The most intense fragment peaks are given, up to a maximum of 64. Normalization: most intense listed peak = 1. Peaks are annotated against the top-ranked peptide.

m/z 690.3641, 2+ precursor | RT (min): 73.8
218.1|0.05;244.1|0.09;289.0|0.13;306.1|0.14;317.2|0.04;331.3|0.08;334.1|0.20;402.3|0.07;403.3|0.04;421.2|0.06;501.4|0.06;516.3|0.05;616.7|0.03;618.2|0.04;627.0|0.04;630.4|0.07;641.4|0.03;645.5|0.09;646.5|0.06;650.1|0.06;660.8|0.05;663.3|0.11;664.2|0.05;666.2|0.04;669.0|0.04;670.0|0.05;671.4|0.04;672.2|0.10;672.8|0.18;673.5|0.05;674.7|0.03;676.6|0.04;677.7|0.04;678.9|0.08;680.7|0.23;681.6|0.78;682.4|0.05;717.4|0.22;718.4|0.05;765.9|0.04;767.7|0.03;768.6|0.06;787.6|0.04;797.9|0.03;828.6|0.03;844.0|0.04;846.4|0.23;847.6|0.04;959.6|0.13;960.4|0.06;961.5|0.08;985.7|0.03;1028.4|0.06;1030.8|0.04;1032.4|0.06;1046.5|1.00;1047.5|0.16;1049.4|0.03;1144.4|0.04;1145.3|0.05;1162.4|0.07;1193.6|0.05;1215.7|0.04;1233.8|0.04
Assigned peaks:
y_2 +AK	218.1
y_3 +L	331.3
y_4 +A	402.3
y_5 +V	501.4
y_6 +E	630.4
y_7 +S	717.4
y_8 +E	846.4
y_9 +L	959.6
y_10 +S	1046.5
y_11 +F	1193.6
b_2 +WF	334.1
b_3 +S	421.2
b_5 +LE	663.3
b_9	1049.4
b_11 +LA	1233.8
b_4-H2O	516.3
b_5-H2O	645.5
b_10-H2O	1144.4
b_11-H2O	1215.7
a_2	306.1
parent-H2O^2	681.6
b_5 iso1	664.2
y_7 iso1	718.4
y_8 iso1	847.6
y_10 iso1	1047.5
Assignment: WFSLESEVALAK - 0.99
Mods: none; Mass error: +0.3 ppm; Matched intensity: 63%; Backbone bonds with an ion: 11 of 11; Protein match: Receptor-type tyrosine-protein phosphatase N2 (Ptprn2, Q63475); Species: Rattus norvegicus; Measured neutral mass: 1378.714 Da; Order taken from the database: none

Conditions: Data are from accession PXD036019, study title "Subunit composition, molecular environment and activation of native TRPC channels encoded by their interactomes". The study covers Mus musculus and Rattus norvegicus. Experimental condition: material: brain plasma membrane-enriched fraction; extract: solubilised in ComplexioLyte CL-91. Digestion was done with trypsin. Low-resolution MS/MS; allow 0.5 m/z on fragment masses.